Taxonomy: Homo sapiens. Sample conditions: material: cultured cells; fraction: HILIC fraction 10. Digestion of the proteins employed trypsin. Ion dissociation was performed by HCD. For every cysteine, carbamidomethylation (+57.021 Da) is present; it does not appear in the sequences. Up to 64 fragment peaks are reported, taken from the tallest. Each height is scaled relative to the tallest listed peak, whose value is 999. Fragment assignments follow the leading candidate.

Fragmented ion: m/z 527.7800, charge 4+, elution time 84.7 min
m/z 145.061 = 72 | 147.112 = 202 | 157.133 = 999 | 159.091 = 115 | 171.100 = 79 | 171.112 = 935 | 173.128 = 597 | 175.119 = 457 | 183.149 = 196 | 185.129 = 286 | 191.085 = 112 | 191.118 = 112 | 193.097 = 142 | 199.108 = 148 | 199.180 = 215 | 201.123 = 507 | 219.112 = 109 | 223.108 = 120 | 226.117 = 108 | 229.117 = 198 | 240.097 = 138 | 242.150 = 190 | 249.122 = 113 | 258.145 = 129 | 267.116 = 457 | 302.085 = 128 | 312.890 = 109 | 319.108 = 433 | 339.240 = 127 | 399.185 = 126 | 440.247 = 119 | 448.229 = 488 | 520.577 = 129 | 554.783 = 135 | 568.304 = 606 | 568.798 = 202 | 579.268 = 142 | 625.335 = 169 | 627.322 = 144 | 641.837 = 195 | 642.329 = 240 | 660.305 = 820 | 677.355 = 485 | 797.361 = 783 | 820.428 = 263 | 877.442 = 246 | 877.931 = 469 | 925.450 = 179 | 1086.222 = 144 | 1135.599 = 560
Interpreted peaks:
* 175.119 = y1 +R
* 448.229 = y3 +SW
* 660.305 = y5 +PD
* 797.361 = y6 +H
* 399.185 = y6²⁺
* 925.450 = y7 +K
* 1135.599 = y9 +PL
* 568.304 = y9²⁺
* 641.837 = y10²⁺ +F
* 677.355 = y11²⁺ +A
* 877.442 = y15²⁺
* 171.112 = b2 +VA
* 242.150 = b3 +A
* 157.133 = int(AI-CO)
* 185.129 = int(AI)
* 191.118 = int(AF-CO)
* 201.123 = int(ID-CO)
* 219.112 = int(AF)
* 229.117 = int(ID)
* 339.240 = int(PLK)
* 159.091 = imm(W)
Peptide: VAAIDN[+0.9840]GLAFPLKHPDSWR [high, 98%]
Monoisotopic mass: 2107.0851 Da
Protein: Phosphatidylinositol 4-kinase type 2-alpha (PI4K2A, Q9BTU6)
Protein positions: 342-360
Species: Homo sapiens
Precursor neutral mass: 2107.091 Da
Residues the ladder does not order: V1-A2, D5-L8, P11-L12, P15-D16, S17-W18